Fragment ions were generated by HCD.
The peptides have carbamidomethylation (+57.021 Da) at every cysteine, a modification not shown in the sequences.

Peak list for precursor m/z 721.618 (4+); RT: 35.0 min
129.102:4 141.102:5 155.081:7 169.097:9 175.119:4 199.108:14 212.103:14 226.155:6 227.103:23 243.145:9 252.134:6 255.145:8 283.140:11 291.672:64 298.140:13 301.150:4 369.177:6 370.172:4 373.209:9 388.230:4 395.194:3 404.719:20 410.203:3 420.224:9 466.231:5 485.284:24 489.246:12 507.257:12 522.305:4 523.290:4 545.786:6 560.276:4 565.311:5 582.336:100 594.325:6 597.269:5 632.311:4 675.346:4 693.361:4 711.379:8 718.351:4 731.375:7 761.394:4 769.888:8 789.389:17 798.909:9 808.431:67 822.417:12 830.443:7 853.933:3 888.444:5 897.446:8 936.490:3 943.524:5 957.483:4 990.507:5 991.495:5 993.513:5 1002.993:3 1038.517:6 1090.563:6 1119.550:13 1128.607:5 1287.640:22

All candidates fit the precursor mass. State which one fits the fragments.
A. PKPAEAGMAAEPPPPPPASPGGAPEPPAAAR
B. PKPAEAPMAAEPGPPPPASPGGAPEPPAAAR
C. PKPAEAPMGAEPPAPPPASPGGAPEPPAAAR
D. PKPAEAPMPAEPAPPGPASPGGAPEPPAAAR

Answer D: PKPAEAPMPAEPAPPGPASPGGAPEPPAAAR.

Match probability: 99%
Fragment matches: 175.119 y(1); 388.230 y(4); 485.284 y(5); 243.145 y(5)^2; 582.336 y(6); 291.672 y(6)^2; 711.379 y(7); 808.431 y(8); 404.719 y(8)^2; 936.490 y(10); 993.513 y(11); 1090.563 y(12); 545.786 y(12)^2; 798.909 y(18)^2; 226.155 b(2); 523.290 b(5); 594.325 b(6); 822.417 b(8); 990.507 b(10); 1119.550 b(11); 560.276 b(11)^2; 1287.640 b(13); 769.888 b(16)^2; 853.933 b(18)^2; 897.446 b(19)^2; 1002.993 b(22)^2; 1038.517 b(23)^2; 565.311 y(6)-NH3; 693.361 y(7)-H2O; 888.444 b(19)-H2O^2; 141.102 PA-CO internal; 155.081 PG internal; 169.097 PA internal; 199.108 EP-CO internal; 212.103 PGG internal; 227.103 EP internal; 252.134 PPG internal; 283.140 PGGA internal; 298.140 PAE internal; 369.177 PAEA internal; 395.194 PAEP internal; 410.203 PGPAS internal; 420.224 PAPPG internal; 466.231 PAEAP internal; 507.257 PPGPAS internal; 597.269 PAEAPM internal